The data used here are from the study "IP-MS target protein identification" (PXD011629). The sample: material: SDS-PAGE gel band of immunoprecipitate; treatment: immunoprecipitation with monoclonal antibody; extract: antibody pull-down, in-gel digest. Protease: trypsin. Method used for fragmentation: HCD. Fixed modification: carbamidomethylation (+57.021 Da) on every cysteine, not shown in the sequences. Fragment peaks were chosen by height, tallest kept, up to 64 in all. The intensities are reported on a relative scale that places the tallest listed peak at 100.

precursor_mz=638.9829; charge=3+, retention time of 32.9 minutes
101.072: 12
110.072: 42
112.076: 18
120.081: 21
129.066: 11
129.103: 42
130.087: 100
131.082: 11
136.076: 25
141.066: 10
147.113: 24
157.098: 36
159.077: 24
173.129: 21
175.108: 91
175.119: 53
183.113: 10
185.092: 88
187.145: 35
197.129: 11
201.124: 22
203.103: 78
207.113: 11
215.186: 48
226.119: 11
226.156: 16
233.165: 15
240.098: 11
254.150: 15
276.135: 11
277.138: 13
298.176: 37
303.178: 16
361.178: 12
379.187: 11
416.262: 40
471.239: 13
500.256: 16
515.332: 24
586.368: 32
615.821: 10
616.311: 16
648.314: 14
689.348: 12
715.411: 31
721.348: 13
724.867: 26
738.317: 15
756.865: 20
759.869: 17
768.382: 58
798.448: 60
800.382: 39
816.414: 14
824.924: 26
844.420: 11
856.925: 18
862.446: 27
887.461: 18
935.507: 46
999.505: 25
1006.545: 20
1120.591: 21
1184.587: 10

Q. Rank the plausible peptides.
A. TTLSAEQNAHM[Oxidation]EAVLQR [99%]

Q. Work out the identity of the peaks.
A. 175.119 is y1 +R, 303.178 is y2 +Q, 416.262 is y3 +L, 515.332 is y4 +V, 586.368 is y5 +A, 715.411 is y6 +E, 862.446 is y7 +M[Oxidation], 999.505 is y8 +H, 500.256 is y8^2, 1184.587 is y10 +NA, 721.348 is y12^2 +EQ, 756.865 is y13^2 +A, 800.382 is y14^2 +S, 856.925 is y15^2 +L, 203.103 is b2 +TT, 798.448 is y7-CH4SO, 935.507 is y8-CH4SO, 1006.545 is y9-CH4SO, 1120.591 is y10-CH4SO, 648.314 is y11-NH3^2, 689.348 is y12-CH4SO^2, 724.867 is y13-CH4SO^2, 768.382 is y14-CH4SO^2, 824.924 is y15-CH4SO^2, 185.092 is b2-H2O, 298.176 is b3-H2O, 175.108 is a2, 131.082 is internal-SA-CO, 141.066 is internal-SA-H2O, 159.077 is internal-SA, 173.129 is internal-LS-CO, 183.113 is internal-LS-H2O, 201.124 is internal-LS, 101.072 is Q immonium, 110.072 is H immonium

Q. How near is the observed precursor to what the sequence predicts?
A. theoretical_mz=638.9828; error=+0.2 ppm.